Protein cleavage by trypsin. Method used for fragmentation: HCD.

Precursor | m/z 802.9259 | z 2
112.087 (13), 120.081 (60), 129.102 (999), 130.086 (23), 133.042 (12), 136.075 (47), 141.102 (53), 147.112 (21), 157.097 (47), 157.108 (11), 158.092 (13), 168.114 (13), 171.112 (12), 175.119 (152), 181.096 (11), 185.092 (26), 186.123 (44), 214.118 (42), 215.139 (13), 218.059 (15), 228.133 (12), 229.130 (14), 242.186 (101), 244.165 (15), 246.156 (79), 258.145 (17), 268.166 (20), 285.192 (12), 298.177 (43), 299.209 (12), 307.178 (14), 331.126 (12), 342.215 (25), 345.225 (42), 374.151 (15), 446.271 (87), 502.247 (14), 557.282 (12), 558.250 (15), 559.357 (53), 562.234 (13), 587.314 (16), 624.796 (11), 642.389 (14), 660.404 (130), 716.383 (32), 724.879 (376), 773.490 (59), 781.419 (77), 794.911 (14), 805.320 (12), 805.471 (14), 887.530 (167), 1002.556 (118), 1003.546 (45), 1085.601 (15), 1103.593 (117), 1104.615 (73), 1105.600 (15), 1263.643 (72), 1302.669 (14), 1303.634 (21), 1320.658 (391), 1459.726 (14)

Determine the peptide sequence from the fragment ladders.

Converting the precursor at m/z 802.9259 (2+) to neutral mass gives 1603.837 Da.

Beginning at water plus a proton (19.018), read the y ions from the C-terminus:
y1 175.119: +156.101 = R
y2 246.156: +71.037 = A
y3 345.225: +99.069 = V
y4 446.271: +101.046 = T
y5 559.357: +113.086 = L/I
y6 660.404: +101.047 = T
y7 773.490: +113.086 = L/I
y8 887.530: +114.040 = N
y9 1002.556: +115.026 = D
y10 1103.593: +101.037 = T
y11 1263.643: +160.050 = C(+57.02)
y12 1320.658: +57.015 = G
Difference between MH+ and the last y ion: 284.19 = perhaps K + R (order unknown)

Series: b; read from: N-terminus; start: a proton (1.007):
b? 157.097: +156.090 = perhaps R, or G + V (order unknown)
b? 285.192: +128.095 = K
b? 342.215: +57.023 = G
b? 502.247: +160.032 = C(+57.02)

Together the steps give [156.090 Da]KGC[Carbamidomethyl]TDNLTLTVAR, with each open stretch written as its mass. Read L as L or I.

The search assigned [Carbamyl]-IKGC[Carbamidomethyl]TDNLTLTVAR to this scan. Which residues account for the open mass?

156.090 = [Carbamyl]-I (calculated 156.090)
Its calculated mass is 1603.835 Da, and the precursor gives 1603.837.

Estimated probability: 0.99
Peak assignments:
  175.119 y1
  246.156 y2
  345.225 y3
  446.271 y4
  559.357 y5
  660.404 y6
  773.490 y7
  887.530 y8
  1002.556 y9
  1103.593 y10
  1263.643 y11
  1320.658 y12
  724.879 y13++
  157.097 b1
  285.192 b2
  342.215 b3
  502.247 b4
  157.108 y1-H2O
  158.092 y1-NH3
  229.130 y2-NH3
  642.389 y6-H2O
  1085.601 y10-H2O
  1303.634 y12-NH3
  268.166 b2-NH3
  129.102 a1
  171.112 int(VA)
  186.123 int(KG)
  215.139 int(LT)
  218.059 int(GC[Carbamidomethyl])
  228.133 int(NL)
  331.126 int(TDN)
  112.087 imm. R-NH3
  133.042 imm. C(cam)